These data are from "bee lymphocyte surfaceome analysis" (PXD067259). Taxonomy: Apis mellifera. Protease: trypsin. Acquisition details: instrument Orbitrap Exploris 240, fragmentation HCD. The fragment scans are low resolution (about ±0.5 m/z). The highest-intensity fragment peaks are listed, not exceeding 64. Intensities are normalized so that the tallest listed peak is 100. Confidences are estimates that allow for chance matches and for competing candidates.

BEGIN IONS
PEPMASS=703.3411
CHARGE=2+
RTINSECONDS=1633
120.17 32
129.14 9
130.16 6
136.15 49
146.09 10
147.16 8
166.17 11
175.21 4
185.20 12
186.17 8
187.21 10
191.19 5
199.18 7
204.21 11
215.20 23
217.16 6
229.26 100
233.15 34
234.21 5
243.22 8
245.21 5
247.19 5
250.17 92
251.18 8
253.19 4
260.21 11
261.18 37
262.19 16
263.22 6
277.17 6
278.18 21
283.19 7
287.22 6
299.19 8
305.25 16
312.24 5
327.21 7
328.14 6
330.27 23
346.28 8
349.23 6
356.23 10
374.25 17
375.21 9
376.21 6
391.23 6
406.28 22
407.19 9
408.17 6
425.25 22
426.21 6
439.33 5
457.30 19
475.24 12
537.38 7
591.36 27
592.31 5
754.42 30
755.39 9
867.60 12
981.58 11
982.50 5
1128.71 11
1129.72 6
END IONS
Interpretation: NYFNLYGQTTGK
Confidence: confident
Mods: none; Error: +0.2 ppm; Matched intensity: 49%; Bonds covered: 9 of 11; Protein: small monomeric GTPase (409613, A0A7M7GQI6); Observed mass: 1404.668 Da; Residues the ladder does not order: N1-Y2, G7-Q8
Interpreted peaks:
ion	m/z
y1	147.16
y2	204.21
y3	305.25
y4	406.28
y6	591.36
y7	754.42
y8	867.60
y9	981.58
y10	1128.71
b2	278.18
b3	425.25
y1-H2O	129.14
y2-NH3	187.21
b2-H2O	260.21
b2-NH3	261.18
a2	250.17
imm F	120.17
imm Y	136.15
b3+i	426.21
y6+i	592.31
y7+i	755.39
y10+i	1129.72